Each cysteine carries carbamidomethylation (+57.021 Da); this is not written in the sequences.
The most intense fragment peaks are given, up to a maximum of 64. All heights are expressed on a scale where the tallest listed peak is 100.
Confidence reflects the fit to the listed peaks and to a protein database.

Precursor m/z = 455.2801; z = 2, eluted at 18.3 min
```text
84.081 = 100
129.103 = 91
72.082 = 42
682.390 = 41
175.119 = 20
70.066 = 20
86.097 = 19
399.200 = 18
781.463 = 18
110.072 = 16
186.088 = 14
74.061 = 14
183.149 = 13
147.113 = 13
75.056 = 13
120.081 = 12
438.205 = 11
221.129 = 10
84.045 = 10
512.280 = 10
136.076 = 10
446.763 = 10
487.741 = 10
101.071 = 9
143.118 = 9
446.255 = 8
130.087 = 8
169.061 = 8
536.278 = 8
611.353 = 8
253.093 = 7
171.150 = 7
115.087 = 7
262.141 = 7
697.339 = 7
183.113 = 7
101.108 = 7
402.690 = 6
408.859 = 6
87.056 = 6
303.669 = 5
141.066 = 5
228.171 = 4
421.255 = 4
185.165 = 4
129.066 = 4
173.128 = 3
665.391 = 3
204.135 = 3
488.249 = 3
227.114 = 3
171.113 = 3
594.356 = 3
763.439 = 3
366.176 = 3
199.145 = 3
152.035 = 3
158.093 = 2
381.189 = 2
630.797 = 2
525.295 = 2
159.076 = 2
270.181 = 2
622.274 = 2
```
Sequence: KVAVLHDK (very strong)
Monoisotopic mass: 908.5444 Da | Precursor error: +1.4 ppm | Matched intensity: 58% | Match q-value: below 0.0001 | Measured neutral mass: 908.546 Da | Order taken from the database: none
Peak annotations: 147.113 is y1+ | 262.141 is y2+ | 399.200 is y3+ | 512.280 is y4+ | 611.353 is y5+ | 682.390 is y6+ | 781.463 is y7+ | 228.171 is b2+ | 129.103 is y1-H2O+ | 130.087 is y1-NH3+ | 381.189 is y3-H2O+ | 101.108 is a1+ | 446.763 is precursor-NH3++ | 270.181 is internal-VAV | 366.176 is internal-LHD | 421.255 is internal-AVLH | 72.082 is Imm-V | 84.081 is Imm-K-NH3 | 86.097 is Imm-L/I | 110.072 is Imm-H

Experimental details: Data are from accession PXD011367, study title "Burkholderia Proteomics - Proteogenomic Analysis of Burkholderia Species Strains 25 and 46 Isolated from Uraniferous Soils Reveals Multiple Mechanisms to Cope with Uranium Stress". The sample derives from Burkholderia sp. H5.7(2011). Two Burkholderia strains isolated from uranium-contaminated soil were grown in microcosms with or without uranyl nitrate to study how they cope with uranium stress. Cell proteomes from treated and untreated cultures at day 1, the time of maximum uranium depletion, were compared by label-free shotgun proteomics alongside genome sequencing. Conditions of this sample: strain: SRS-46; genome: SAMN08567954; material: cells; treatment: uranyl nitrate; dose: 1000 µM uranium; time: 1 day; medium: 4 M medium with 0.04% yeast extract. The protease here was trypsin. The mass spectrometer used for acquisition was Q Exactive.